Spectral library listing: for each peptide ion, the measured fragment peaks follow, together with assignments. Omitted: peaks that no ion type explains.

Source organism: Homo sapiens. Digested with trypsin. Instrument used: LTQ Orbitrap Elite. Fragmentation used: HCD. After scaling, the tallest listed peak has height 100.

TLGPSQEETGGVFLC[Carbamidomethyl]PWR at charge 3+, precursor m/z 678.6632
120.081 100.0 [imm F];
133.043 12.9 [imm C(cam)];
143.117 42.3 [internal-LG-CO];
155.081 3.0 [internal-GP];
159.092 3.6 [imm W];
171.112 16.8 [internal-LG];
175.119 15.8 [y1];
187.144 35.3 [a2];
215.139 10.8 [b2];
216.097 5.0 [internal-SQ];
219.148 3.8 [internal-VF-CO];
229.629 6.4 [y3++];
233.165 18.6 [internal-FL-CO];
247.144 3.1 [internal-VF];
254.149 3.0 [b3-H2O];
261.159 6.0 [internal-FL];
272.160 3.4 [b3];
284.139 3.8 [internal-PW];
309.645 10.7 [y4++];
313.150 3.6 [internal-PSQ];
361.196 4.6 [y2];
370.170 3.4 [internal-GPSQ];
439.720 3.0 [y6++];
441.223 13.5 [y3-NH3];
458.250 69.4 [y3];
566.288 3.8 [b6-H2O];
584.302 3.6 [b6];
601.254 9.5 [y4-NH3];
618.280 98.3 [y4];
713.348 5.9 [b7];
731.365 68.8 [y5];
824.372 4.1 [b8-H2O];
842.389 6.4 [b8];
878.432 90.3 [y6];
943.431 3.7 [b9];
977.501 7.5 [y7];
1034.521 8.1 [y8];
1039.469 18.4 [b11-H2O];
1057.478 18.1 [b11];
1091.547 12.1 [y9];
1138.533 7.3 [b12-H2O];
1156.550 12.4 [b12];
1192.584 5.4 [y10];
1285.608 3.1 [b13-H2O];
1303.616 5.3 [b13]
Est. probability: 99%